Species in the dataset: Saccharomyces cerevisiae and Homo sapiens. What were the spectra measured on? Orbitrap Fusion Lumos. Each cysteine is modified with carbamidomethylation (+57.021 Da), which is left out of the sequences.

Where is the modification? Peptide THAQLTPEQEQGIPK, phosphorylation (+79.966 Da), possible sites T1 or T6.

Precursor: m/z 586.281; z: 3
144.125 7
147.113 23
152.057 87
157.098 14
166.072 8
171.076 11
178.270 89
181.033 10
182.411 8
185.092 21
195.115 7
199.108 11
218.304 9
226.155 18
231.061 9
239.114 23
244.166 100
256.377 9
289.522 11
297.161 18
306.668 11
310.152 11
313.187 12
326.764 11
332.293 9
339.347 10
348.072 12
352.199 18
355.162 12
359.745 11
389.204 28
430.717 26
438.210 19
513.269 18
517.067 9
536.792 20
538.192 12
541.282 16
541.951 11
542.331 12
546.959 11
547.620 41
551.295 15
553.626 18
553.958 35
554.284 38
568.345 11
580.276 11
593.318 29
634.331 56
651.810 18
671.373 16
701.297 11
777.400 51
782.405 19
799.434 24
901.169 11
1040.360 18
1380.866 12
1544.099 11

Modified at T6: THAQLT(+79.97)PEQEQGIPK. The signal assigned to b(2) at 239.114, b(4) at 438.210 and b(5) at 551.295 is compatible with T6 and not with T1.

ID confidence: confident, 99%
Peak identities:
147.11	y(1)
244.17	y(2)
542.33	y(5)
671.37	y(6)
799.43	y(7)
513.27	y(9)++
239.11	b(2)
310.15	b(3)
438.21	b(4)
551.30	b(5)
226.16	y(2)-H2O
782.41	y(7)-NH3
634.33	b(6)-H3PO4
430.72	b(8)-H3PO4++
651.81	b(12)-H3PO4++
553.63	p-H3PO4+++
580.28	p-H2O+++
313.19	int AQL
355.16	int PEQ
553.96	p-H3PO4+++ 13C
554.28	p-H3PO4+++ 13C2